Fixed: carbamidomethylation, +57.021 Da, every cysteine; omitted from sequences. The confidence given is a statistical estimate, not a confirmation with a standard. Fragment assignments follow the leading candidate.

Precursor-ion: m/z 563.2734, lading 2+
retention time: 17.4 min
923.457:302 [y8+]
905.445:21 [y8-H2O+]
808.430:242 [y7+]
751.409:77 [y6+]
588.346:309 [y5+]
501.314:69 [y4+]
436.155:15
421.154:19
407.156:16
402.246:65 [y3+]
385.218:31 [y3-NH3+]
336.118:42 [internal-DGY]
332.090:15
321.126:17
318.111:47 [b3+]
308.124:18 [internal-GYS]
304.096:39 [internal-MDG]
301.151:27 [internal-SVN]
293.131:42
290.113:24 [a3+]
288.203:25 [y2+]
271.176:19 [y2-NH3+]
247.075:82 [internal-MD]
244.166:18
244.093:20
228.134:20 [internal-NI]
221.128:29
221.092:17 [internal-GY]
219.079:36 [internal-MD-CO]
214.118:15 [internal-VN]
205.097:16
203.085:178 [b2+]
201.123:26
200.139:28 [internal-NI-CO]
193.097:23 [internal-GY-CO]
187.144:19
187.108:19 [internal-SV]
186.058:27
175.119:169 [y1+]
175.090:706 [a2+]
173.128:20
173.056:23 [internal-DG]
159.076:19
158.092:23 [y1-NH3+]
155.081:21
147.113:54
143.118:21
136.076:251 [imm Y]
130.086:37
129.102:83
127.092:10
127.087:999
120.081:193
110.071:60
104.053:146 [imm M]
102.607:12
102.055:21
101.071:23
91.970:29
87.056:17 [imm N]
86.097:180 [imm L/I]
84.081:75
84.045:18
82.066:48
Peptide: AMDGYSVNIR
Probability correct: 99%
Formula: C47H76N14O16S
Calculated mass: 1124.5284 Da
Error: +3.4 ppm
Order taken from the database: A1-M2

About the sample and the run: Digestion: trypsin. Instrument and fragmentation method: Q Exactive, HCD.